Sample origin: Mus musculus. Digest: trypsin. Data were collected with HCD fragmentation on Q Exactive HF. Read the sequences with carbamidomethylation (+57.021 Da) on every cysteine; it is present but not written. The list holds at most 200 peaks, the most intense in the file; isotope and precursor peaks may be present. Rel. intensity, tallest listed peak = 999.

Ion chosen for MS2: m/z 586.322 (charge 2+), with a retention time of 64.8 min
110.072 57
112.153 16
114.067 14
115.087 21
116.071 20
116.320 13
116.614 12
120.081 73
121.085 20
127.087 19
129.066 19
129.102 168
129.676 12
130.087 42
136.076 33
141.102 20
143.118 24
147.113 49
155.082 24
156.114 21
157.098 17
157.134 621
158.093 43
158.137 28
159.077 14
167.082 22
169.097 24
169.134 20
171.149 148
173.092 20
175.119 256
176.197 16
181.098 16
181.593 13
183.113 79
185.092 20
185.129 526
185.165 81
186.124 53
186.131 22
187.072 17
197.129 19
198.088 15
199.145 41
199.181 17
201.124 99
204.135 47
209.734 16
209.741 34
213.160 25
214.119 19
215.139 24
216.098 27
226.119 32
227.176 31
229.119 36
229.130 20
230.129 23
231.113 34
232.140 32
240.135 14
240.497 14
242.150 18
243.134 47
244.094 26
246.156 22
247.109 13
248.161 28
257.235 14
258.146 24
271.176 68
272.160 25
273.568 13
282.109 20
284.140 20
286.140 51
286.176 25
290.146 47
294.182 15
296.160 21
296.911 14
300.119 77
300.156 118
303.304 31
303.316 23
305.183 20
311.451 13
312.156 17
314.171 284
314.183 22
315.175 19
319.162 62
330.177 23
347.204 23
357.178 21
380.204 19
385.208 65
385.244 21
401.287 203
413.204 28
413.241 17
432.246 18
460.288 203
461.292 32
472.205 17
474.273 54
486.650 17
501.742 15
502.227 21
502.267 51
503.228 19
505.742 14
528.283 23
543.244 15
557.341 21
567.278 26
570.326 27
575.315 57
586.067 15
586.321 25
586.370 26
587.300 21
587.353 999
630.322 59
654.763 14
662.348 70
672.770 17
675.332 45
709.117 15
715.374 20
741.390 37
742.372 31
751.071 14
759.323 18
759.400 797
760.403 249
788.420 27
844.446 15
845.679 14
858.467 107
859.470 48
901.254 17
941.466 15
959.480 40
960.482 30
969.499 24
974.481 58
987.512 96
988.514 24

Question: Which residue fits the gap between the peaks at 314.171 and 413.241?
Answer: Gap 99.070: valine (V), residue mass 99.068.

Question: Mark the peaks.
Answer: 175.119 is y1 | 246.156 is y2 | 347.204 is y3 | 460.288 is y4 | 575.315 is y5 | 662.348 is y6 | 759.400 is y7 | 380.204 is y7^2+ | 858.467 is y8 | 987.512 is y9 | 185.129 is b2 | 314.171 is b3 | 413.241 is b4 | 158.093 is y1-NH3 | 229.130 is y2-NH3 | 330.177 is y3-NH3 | 741.390 is y7-H2O | 742.372 is y7-NH3 | 969.499 is y9-H2O | 296.160 is b3-H2O | 157.134 is a2 | 286.176 is a3 | 385.244 is a4 | 586.321 is precursor^2+ | 155.082 is internal TA-H2O | 157.098 is internal PS-CO | 167.082 is internal PS-H2O | 169.134 is internal VP-CO | 173.092 is internal TA | 185.092 is internal PS | 197.129 is internal VP | 201.124 is internal EV-CO | 215.139 is internal IT | 229.119 is internal EV | 243.134 is internal LE | 282.109 is internal PSD-H2O | 300.119 is internal PSD | 413.204 is internal EVPS | 158.137 is a2 isotope | 186.131 is b2 isotope | 315.175 is b3 isotope | 461.292 is y4 isotope | 760.403 is y7 isotope | 859.470 is y8 isotope | 988.514 is y9 isotope

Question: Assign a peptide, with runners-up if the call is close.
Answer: ALEVPSDITAR (0.99)

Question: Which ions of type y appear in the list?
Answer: y1, y2, y3, y4, y5, y6, y7, y8 and y9.

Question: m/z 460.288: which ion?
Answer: m/z 460.288 is y4: the last 4 residues (ITAR), charge 1+.